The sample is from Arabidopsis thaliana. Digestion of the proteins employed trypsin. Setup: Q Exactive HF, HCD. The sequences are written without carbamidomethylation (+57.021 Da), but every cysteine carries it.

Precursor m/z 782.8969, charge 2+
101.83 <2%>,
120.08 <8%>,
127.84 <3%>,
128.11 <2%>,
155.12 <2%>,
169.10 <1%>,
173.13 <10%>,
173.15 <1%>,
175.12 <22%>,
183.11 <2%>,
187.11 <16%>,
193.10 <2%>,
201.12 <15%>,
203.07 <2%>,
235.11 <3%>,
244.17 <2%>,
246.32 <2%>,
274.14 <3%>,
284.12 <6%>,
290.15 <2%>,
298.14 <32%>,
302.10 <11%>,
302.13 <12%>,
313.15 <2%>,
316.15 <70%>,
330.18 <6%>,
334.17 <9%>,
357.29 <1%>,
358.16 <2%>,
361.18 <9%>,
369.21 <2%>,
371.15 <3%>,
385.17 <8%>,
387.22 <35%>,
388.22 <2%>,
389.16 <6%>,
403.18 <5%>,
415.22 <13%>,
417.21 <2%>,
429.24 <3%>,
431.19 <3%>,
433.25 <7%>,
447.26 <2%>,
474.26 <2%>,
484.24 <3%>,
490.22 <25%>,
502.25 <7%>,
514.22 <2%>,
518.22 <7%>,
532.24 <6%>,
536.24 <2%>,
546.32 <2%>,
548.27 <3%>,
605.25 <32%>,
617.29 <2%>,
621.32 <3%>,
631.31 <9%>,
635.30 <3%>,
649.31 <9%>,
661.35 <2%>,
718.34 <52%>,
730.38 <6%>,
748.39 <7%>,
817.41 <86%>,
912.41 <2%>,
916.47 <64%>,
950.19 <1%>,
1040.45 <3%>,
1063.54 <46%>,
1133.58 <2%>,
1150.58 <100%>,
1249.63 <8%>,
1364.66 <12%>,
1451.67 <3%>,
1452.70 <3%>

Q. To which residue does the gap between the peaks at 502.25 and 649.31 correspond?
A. The separation is 147.06, consistent with phenylalanine (F) at residue mass 147.07.

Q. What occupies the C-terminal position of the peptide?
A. Arginine [R].

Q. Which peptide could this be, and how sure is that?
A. LSDVSFVVLDEADR
Confidence: 99%

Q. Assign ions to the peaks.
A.
| m/z | ion |
|---|---|
| 120.08 | imm F |
| 169.10 | VS-H2O internal |
| 173.13 | a2 |
| 175.12 | y1 |
| 183.11 | b2-H2O |
| 187.11 | VS internal |
| 201.12 | b2 |
| 203.07 | SD internal |
| 235.11 | SF internal |
| 284.12 | SDV-H2O internal |
| 290.15 | y2 |
| 298.14 | b3-H2O |
| 302.13 | SDV internal |
| 316.15 | b3 |
| 334.17 | VSF internal |
| 358.16 | LDE internal |
| 361.18 | y3 |
| 387.22 | a4 |
| 389.16 | SDVS internal |
| 415.22 | b4 |
| 433.25 | VSFV internal |
| 474.26 | a5 |
| 484.24 | b5-H2O |
| 490.22 | y4 |
| 502.25 | b5 |
| 605.25 | y5 |
| 621.32 | a6 |
| 631.31 | b6-H2O |
| 649.31 | b6 |
| 718.34 | y6 |
| 730.38 | b7-H2O |
| 748.39 | b7 |
| 817.41 | y7 |
| 916.47 | y8 |
| 1063.54 | y9 |
| 1150.58 | y10 |
| 1249.63 | y11 |
| 1364.66 | y12 |

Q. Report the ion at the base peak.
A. m/z 1150.58 is y10: the last 10 residues (SFVVLDEADR), charge 1+.

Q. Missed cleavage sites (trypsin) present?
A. No site was missed.

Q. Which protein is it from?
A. DEAD-box ATP-dependent RNA helicase 5 (RH5, Q9C551), residues 263 to 276 (other genes whose proteins hold it: 2).

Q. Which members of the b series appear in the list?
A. b2, b3, b4, b5, b6 and b7.